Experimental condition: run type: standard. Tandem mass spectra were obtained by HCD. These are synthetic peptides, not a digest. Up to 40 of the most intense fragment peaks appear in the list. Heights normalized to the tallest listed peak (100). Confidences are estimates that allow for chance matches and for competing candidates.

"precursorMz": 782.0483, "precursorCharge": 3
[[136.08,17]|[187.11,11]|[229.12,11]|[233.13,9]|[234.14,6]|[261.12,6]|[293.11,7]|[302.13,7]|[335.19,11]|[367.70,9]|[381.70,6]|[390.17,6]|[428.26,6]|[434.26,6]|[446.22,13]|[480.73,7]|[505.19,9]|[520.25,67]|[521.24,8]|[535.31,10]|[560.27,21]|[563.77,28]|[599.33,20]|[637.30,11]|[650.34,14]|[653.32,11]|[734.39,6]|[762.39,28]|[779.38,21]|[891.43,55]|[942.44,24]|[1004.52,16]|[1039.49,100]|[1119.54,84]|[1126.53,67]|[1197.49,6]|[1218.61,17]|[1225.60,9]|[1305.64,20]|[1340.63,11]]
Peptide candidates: {"ARSLGNYELDVSPYEDTVTSK": 0.99}
Calculated monoisotopic mass: 2343.1230 Da; Error: +0.0 ppm; Neutral mass: 2343.123 Da; Residues the ladder does not order: A1-L4, G5-N6, S20-K21
Annotation: 136.08 (Imm-Y), 187.11 (internal-VS), 229.12 (internal-LD), 233.13 (internal-PY-CO), 234.14 (y2), 261.12 (internal-PY), 293.11 (internal-YE), 302.13 (internal-DVS), 335.19 (y3), 381.70 (b7²⁺), 390.17 (internal-PYE), 428.26 (b4), 434.26 (y4), 446.22 (b8²⁺), 505.19 (internal-PYED), 520.25 (y9²⁺), 535.31 (y5), 560.27 (b10²⁺), 563.77 (y10²⁺), 599.33 (b6), 650.34 (y6), 653.32 (b12²⁺), 734.39 (a7), 762.39 (b7), 779.38 (y7), 891.43 (b8), 942.44 (y8), 1004.52 (b9), 1039.49 (y9), 1119.54 (b10), 1126.53 (y10), 1218.61 (b11), 1225.60 (y11), 1305.64 (b12), 1340.63 (y12)